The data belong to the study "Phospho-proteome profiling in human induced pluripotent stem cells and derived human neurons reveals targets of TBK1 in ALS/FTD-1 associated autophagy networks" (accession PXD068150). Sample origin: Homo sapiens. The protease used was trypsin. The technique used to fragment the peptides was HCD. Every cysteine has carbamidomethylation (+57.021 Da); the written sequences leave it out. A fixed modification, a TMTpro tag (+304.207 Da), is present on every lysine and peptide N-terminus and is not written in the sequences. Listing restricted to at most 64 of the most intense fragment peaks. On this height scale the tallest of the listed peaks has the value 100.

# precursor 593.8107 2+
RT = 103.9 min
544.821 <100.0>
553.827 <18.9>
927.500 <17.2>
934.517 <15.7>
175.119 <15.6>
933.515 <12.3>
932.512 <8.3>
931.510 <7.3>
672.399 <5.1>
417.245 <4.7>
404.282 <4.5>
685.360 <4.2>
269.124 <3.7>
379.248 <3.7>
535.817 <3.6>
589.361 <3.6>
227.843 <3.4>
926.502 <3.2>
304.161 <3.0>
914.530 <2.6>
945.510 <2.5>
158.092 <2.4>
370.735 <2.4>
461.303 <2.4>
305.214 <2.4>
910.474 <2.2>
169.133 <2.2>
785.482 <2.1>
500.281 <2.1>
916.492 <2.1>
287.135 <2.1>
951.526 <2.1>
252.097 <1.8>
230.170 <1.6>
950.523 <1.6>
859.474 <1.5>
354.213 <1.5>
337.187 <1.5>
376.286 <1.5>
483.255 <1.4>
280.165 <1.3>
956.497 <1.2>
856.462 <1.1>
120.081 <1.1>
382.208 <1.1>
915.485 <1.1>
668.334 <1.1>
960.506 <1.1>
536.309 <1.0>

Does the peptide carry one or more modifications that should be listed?
Yes, as follows: phosphorylation on T4.

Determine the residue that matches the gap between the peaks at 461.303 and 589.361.
The gap amounts to 128.058; the matching residue is glutamine (Q) at residue mass 128.059.

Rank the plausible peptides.
VGQT[Phospho]IER, very strong

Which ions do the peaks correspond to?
[(158.092, "y1-NH3"), (175.119, "y1"), (287.135, "y2-NH3"), (304.161, "y2"), (305.214, "whole tag"), (376.286, "a1"), (404.282, "b1"), (417.245, "y3"), (461.303, "b2"), (500.281, "y4-H3PO4"), (544.821, "prec-H3PO4²⁺"), (589.361, "b3"), (672.399, "b4-H3PO4"), (685.360, "y6-H3PO4"), (785.482, "b5-H3PO4"), (914.530, "b6-H3PO4")]

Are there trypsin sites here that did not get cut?
Zero.